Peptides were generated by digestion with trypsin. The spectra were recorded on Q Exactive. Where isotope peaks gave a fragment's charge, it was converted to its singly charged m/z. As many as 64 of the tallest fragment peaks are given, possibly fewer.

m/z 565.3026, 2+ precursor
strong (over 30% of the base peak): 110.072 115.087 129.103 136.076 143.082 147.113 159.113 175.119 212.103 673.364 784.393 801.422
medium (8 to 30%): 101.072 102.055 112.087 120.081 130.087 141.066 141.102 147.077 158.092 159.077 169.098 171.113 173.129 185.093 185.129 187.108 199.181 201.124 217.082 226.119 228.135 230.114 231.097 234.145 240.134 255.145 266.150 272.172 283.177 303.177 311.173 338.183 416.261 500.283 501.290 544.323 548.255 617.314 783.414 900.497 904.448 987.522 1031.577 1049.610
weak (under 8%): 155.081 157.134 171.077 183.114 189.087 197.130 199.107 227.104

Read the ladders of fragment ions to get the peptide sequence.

The precursor, m/z 565.3026 with charge state 2+, has neutral mass 1128.591 Da.

Stepping through the y ions from the C-terminus, beginning from water plus a proton (19.018):
y1 175.119: +156.101 = R
y2 303.177: +128.058 = Q
y3 416.261: +113.084 = L/I
y4 544.323: +128.062 = Q
y5 673.364: +129.041 = E
y6 801.422: +128.058 = Q
y7 900.497: +99.075 = V
y8 987.522: +87.025 = S
Remainder from the last y ion to MH+: 142.08 = perhaps A + A

Starting from a proton (1.007), the b series reads from the N-terminus:
b2 143.082: +142.075 = perhaps A + A
b3 230.114: +87.032 = S

Result: <gap 142.075>SVQEQLQR, incomplete where a mass is shown. L is written for L/I.

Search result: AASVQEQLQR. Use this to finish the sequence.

The gap of 142.075 is AA, calculated 142.074.
The whole peptide comes to 1128.589 Da, against 1128.591 measured.

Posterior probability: 0.99
Ion assignments: 101.072 immonium Q, 102.055 immonium E, 112.087 immonium R-NH3, 115.087 a2, 141.066 internal AS-H2O, 143.082 b2, 158.092 y1-NH3, 159.077 internal AS, 159.113 internal SV-CO, 169.098 internal SV-H2O, 175.119 y1, 187.108 internal SV, 212.103 b3-H2O, 228.135 internal VQ, 230.114 b3, 303.177 y2, 311.173 b4-H2O, 416.261 y3, 544.323 y4, 673.364 y5, 783.414 y6-H2O, 784.393 y6-NH3, 801.422 y6, 900.497 y7, 987.522 y8